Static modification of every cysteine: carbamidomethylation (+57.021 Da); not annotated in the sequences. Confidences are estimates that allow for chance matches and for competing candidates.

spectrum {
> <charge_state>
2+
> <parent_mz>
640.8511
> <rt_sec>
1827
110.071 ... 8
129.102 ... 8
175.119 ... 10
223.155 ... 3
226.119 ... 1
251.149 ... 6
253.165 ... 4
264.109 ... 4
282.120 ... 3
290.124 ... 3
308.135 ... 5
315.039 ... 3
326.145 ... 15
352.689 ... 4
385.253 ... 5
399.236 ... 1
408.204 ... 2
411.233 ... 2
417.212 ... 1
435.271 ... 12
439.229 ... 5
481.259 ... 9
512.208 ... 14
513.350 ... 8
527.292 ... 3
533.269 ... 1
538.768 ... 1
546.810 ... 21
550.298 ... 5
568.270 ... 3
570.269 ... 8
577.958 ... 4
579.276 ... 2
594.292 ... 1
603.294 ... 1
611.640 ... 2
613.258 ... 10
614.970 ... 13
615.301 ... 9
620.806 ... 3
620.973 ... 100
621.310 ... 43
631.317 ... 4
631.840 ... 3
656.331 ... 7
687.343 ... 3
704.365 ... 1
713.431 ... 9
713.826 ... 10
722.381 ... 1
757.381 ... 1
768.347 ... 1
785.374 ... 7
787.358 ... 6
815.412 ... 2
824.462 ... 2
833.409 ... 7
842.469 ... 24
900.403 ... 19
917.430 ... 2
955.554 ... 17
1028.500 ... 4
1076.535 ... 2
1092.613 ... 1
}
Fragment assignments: 175.119 y1, 385.253 y3, 513.350 y4, 713.431 y6, 842.469 y7, 955.554 y8, 1092.613 y9, 546.810 y9++, 326.145 b3, 439.229 b4, 568.270 b5, 768.347 b7, 824.462 y7-H2O, 308.135 b3-H2O, 411.233 a4, 631.840 precursor-H2O++, 110.071 H immonium
Ranked matches:
* STHLEAEKPLR: 99%
Modified residues: none
Error: -0.6 ppm
Share of listed intensity explained: 28%
Backbone bonds with an ion: 7 of 10
From protein: bMERB domain-containing protein 1 (BMERB1, Q96MC5)
Protein's organism: Homo sapiens
Measured neutral mass: 1279.688 Da

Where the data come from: The biological source of the sample is Homo sapiens. Precursor fragmentation: HCD.